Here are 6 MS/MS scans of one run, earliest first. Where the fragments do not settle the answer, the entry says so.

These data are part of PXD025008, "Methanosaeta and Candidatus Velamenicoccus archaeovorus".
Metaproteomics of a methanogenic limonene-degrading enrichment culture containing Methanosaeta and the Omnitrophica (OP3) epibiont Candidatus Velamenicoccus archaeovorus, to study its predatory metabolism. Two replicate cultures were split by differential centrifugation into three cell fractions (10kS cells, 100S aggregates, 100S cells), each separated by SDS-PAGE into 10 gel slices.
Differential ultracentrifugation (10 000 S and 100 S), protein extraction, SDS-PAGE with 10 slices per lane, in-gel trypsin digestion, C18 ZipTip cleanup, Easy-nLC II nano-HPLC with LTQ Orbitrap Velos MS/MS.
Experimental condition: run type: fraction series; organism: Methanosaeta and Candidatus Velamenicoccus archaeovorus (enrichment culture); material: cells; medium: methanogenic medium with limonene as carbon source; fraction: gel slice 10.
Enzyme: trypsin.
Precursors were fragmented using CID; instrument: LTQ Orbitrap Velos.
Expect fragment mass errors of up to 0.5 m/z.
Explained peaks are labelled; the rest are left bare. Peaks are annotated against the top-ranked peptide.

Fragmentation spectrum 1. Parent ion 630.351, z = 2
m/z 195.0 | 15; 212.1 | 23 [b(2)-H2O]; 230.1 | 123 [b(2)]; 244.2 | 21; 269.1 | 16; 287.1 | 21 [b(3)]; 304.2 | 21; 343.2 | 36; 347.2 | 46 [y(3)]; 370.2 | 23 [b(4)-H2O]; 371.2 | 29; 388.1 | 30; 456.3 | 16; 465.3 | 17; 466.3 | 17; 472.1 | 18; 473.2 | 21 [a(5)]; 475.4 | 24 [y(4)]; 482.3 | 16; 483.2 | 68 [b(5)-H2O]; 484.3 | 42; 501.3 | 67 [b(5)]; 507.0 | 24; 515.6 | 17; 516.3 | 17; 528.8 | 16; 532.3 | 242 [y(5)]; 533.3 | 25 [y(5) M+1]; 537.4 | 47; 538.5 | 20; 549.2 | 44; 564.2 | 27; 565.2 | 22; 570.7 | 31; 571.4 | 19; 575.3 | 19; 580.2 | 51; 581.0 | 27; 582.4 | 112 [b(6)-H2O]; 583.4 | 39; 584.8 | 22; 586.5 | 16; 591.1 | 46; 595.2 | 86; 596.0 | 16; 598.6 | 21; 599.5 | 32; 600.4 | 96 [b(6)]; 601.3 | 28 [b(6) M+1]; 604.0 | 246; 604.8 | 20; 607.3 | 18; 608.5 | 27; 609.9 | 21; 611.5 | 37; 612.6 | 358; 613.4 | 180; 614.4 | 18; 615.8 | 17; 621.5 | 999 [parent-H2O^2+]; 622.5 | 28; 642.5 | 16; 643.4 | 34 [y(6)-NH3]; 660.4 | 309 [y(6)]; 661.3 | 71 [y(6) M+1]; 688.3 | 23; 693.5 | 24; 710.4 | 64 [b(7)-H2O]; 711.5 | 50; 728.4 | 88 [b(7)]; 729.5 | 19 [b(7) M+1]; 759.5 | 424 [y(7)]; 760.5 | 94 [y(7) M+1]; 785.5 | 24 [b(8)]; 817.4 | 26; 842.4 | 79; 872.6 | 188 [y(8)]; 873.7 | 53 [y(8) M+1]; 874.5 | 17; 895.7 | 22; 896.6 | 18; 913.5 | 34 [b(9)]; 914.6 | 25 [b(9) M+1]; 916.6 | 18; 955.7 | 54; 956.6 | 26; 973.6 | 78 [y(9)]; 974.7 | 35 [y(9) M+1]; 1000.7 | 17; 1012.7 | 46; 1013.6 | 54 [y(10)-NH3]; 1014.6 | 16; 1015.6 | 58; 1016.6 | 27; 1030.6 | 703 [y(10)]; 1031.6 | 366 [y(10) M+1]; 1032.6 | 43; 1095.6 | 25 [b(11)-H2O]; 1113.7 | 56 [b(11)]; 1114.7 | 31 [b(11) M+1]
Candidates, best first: {"TQGTLVQGQTVK": "very high"}
Modified residues: none; Molecular formula: C53H94N16O19; Calculated monoisotopic mass: 1258.6881 Da

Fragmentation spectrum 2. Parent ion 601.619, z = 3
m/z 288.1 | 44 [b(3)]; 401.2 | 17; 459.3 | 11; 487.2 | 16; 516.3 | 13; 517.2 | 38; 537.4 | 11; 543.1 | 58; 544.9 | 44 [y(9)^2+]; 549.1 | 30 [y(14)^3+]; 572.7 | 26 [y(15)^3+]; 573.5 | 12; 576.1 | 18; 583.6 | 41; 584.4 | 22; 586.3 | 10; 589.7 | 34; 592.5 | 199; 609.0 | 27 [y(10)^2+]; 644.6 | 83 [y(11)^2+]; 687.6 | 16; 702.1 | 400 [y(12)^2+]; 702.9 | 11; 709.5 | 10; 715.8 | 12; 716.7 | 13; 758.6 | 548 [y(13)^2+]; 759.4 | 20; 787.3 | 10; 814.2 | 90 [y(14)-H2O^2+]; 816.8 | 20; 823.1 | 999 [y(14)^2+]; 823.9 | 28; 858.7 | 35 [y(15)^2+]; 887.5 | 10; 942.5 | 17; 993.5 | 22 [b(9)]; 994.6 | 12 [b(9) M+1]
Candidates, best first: {"SAEIDAQDYYDKSVAK": "very high"}
Modified residues: none; Molecular formula: C78H119N19O30; Calculated monoisotopic mass: 1801.8370 Da

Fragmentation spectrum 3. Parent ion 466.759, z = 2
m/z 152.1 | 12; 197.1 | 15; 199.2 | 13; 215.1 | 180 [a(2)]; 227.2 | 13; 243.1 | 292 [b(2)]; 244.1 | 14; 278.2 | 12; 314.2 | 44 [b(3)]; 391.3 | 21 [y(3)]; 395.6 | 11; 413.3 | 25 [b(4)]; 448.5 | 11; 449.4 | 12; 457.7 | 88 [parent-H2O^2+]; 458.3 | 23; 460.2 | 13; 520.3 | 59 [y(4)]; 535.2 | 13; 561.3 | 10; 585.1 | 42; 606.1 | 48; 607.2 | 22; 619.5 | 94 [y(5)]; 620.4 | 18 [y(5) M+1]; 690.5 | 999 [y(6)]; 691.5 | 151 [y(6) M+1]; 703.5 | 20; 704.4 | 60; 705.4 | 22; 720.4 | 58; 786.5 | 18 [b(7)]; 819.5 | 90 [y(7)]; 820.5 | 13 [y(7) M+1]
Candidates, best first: {"LEAVELMK": "very high"}
Modified residues: none; Molecular formula: C41H73N9O13S; Calculated monoisotopic mass: 931.5049 Da

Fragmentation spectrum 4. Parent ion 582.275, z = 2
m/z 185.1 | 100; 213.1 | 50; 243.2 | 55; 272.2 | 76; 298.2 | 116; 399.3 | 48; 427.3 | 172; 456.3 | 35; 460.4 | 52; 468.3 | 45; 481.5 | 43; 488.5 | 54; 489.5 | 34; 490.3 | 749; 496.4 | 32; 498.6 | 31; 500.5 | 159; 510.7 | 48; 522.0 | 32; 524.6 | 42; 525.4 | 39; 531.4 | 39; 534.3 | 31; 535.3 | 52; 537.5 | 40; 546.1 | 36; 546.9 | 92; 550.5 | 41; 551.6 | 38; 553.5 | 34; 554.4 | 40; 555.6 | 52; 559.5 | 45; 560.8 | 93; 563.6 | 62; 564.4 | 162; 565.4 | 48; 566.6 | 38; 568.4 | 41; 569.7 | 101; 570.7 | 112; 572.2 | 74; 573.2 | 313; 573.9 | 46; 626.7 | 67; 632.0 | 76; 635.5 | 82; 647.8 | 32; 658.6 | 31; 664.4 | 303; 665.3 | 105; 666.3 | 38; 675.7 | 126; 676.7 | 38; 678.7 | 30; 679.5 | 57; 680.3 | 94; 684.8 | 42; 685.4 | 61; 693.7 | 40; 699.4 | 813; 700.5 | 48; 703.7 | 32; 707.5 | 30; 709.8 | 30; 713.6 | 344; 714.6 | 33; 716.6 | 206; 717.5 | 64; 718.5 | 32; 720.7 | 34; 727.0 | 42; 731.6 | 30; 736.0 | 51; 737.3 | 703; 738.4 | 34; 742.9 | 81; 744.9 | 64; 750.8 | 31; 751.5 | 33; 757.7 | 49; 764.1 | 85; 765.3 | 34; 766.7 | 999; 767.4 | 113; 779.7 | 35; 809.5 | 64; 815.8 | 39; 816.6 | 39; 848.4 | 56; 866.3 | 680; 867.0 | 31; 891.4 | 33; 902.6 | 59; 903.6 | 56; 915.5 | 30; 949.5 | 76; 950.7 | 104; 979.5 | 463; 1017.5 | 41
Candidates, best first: none found

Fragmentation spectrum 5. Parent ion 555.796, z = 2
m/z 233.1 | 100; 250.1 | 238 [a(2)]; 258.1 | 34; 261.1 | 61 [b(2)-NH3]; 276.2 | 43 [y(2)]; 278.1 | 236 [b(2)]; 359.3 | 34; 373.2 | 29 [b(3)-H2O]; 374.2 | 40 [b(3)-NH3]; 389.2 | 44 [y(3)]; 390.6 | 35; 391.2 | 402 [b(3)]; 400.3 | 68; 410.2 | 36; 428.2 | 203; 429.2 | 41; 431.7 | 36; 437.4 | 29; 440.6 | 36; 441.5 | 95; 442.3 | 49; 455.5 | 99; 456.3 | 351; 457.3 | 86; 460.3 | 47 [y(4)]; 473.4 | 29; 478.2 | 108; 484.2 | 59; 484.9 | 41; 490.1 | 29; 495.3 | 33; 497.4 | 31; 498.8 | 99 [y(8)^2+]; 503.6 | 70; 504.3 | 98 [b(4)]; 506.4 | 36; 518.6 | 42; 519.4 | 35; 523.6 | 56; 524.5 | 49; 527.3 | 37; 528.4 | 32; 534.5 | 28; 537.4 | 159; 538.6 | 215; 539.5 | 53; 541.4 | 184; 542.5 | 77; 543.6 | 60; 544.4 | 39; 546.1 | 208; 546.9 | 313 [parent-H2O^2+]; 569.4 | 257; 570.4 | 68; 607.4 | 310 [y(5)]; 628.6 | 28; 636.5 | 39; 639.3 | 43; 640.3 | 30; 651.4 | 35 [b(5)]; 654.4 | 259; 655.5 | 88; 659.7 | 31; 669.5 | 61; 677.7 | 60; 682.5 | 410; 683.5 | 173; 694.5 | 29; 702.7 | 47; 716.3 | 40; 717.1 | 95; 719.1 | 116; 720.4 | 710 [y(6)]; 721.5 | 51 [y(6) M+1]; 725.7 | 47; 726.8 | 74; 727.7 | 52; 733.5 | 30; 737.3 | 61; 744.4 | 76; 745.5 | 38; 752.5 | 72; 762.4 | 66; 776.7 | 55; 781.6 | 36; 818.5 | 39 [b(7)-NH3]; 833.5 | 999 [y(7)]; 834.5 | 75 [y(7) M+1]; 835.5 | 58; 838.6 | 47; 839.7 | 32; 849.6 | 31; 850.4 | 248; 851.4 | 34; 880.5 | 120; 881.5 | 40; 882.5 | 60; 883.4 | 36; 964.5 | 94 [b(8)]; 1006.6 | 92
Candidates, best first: {"NYLIM[+15.9949]ALEK": "very high"}
Modified residues: oxidation on M5; Molecular formula: C50H83N11O15S; Calculated monoisotopic mass: 1109.5791 Da

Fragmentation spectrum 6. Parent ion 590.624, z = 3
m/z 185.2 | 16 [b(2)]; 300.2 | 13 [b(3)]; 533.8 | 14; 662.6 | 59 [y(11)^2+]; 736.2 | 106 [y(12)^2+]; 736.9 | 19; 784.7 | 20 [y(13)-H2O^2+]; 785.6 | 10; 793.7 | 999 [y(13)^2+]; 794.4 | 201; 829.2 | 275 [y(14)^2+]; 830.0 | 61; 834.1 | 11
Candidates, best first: {"LADFEELYQEDAAKK": "high"}
Modified residues: none; Molecular formula: C79H120N18O28; Calculated monoisotopic mass: 1768.8519 Da